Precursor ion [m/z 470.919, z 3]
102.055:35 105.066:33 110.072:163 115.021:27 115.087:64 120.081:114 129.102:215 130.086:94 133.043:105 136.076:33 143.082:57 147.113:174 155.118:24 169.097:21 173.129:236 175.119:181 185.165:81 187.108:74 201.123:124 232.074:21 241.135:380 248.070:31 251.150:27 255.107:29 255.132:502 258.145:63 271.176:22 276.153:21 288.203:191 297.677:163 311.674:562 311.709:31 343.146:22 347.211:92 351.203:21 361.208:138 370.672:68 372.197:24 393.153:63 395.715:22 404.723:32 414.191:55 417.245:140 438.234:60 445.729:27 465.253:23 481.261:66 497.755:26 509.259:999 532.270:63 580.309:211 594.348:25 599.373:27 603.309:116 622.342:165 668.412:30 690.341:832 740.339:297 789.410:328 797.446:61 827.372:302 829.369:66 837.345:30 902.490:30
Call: SRGAHLVSADELR (99%)
Matched intensity: 58% | Bonds covered: 9 of 12 | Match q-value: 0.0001 | Precursor neutral mass: 1409.735 Da
Ions assigned:
175.119 → y1+
288.203 → y2+
417.245 → y3+
532.270 → y4+
603.309 → y5+
690.341 → y6+
789.410 → y7+
902.490 → y8+
372.197 → b4+
509.259 → b5+
255.132 → b5++
622.342 → b6+
311.674 → b6++
361.208 → b7++
404.723 → b8++
497.755 → b10++
271.176 → y2-NH3+
395.715 → b8-H2O++
481.261 → a5+
594.348 → a6+
169.097 → int VS-H2O
187.108 → int VS
251.150 → int HL
258.145 → int VSA
102.055 → imm. E
110.072 → imm. H

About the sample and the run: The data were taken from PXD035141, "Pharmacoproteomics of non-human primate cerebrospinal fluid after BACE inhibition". Sample from Macaca mulatta. For digestion, trypsin was used. Fragmentation was carried out by HCD, with Q Exactive as the instrument.